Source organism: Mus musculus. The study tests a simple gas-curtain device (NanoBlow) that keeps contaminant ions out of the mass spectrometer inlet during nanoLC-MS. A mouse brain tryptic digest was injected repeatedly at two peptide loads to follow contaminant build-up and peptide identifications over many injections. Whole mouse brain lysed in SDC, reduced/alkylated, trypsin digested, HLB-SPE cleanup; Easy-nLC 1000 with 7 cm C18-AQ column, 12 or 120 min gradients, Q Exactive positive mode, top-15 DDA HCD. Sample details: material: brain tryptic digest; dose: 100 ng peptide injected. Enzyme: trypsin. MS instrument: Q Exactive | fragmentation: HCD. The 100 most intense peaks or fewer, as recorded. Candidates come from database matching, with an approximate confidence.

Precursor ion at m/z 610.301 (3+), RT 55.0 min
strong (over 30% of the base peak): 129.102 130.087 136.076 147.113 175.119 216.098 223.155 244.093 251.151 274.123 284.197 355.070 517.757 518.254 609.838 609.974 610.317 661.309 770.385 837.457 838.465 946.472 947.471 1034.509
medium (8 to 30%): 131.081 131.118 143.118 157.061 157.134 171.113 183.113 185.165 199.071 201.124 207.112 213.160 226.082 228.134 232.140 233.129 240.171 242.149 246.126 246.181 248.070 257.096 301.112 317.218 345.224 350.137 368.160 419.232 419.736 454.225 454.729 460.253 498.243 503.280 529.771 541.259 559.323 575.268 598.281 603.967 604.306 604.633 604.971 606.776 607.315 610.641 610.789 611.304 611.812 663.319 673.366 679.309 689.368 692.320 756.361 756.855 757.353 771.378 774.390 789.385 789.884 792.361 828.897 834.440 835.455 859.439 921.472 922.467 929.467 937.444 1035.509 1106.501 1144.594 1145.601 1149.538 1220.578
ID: HLNLEYHSSMIADAVK as its M+1 isotope
P(correct): 0.90
Not ruled out: none in contention
Chemical formula: C80H126N22O25S; Monoisotopic mass: 1826.8985 Da; Matched intensity: 28%; Bonds covered: 11 of 15; From protein: Isocitrate dehydrogenase [NAD] subunit, mitochondrial (Idh3b, Q91VA7); Protein positions: 334-349; Species: Mus musculus; Residues whose order the peaks leave open: H1-L2, N3-E5, A12-D13
Peak labels:
136.076,imm Y
147.113,y1
251.151,b2
609.974,p+++
129.102,y1-H2O
130.087,y1-NH3
770.385,b6
223.155,a2
921.472,y9
756.361,b13++
789.385,y14++
454.225,b7++
922.467,y9 isotope
603.967,p-H2O+++
454.729,b7++ isotope
604.306,p-H2O+++ isotope
317.218,y3
246.181,y2
529.771,y10++
606.776,b10++
834.440,y8
607.315,b5
789.884,y14++ isotope
663.319,b11++
503.280,y5
541.259,b9++